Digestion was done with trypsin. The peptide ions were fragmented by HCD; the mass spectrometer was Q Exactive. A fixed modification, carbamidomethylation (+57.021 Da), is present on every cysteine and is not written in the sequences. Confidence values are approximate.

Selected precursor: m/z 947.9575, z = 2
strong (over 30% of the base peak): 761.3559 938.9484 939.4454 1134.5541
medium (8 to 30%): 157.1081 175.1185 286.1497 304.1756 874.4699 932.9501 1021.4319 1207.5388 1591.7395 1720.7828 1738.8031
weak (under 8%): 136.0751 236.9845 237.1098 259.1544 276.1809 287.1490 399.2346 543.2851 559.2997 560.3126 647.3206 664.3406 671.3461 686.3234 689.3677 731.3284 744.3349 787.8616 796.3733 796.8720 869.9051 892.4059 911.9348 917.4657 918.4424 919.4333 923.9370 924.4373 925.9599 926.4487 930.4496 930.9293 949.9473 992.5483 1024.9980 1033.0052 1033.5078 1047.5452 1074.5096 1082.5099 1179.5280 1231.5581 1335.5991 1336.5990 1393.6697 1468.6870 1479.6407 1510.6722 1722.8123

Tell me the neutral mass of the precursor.
1893.900 Da, i.e. (m/z − 1.00728) × 2.

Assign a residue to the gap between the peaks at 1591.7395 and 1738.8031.
Between the peaks lies a gap of 147.0636, matching phenylalanine (F), for which the residue mass is 147.0684.

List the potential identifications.
RFPSASDMESVQGSIQR
Certainty: 99%

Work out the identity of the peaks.
mz,ion
939.4454,precursor-NH3(2+)
761.3559,b7
1134.5541,y10
938.9484,precursor-H2O(2+)
175.1185,y1
874.4699,y8
1021.4319,b9
1591.7395,y15
304.1756,b2
1738.8031,y16
157.1081,y1-H2O
286.1497,y2-NH3
1207.5388,b11
1720.7828,b16
1336.5990,y12
796.8720,b15(2+)
1335.5991,b12
543.2851,y5-NH3
671.3461,y6-NH3
560.3126,y5
796.3733,y15(2+)
1479.6407,b14
731.3284,b14-H2O(2+)
399.2346,y3-NH3
1231.5581,y11-H2O
559.2997,b5
287.1490,b2-NH3
276.1809,a2
744.3349,b7-NH3
869.9051,y16(2+)
892.4059,b8
787.8616,b15-H2O(2+)

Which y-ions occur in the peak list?
y1, y5, y8, y10, y12, y15 and y16.